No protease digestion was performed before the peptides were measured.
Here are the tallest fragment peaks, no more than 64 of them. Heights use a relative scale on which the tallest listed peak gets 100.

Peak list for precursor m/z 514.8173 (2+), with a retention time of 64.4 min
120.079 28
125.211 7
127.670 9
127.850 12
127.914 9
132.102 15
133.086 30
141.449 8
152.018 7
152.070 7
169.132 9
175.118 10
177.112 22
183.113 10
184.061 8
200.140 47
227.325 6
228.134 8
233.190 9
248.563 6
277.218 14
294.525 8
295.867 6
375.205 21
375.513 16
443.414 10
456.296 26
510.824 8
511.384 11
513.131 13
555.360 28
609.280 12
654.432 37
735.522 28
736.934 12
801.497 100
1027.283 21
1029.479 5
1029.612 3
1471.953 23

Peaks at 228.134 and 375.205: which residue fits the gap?
The difference is 147.071, which corresponds to phenylalanine (F), residue mass 147.068.

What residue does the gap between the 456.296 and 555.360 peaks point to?
The spacing of 99.064 matches valine (V), whose residue mass is 99.068.

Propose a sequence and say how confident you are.
NLFVVPALR (99%)

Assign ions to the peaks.
175.118 → y(1)
456.296 → y(4)
555.360 → y(5)
654.432 → y(6)
801.497 → y(7)
228.134 → b(2)
375.205 → b(3)
200.140 → a(2)
120.079 → imm. F

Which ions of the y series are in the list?
y1, y4, y5, y6 and y7.

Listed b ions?
b2 and b3.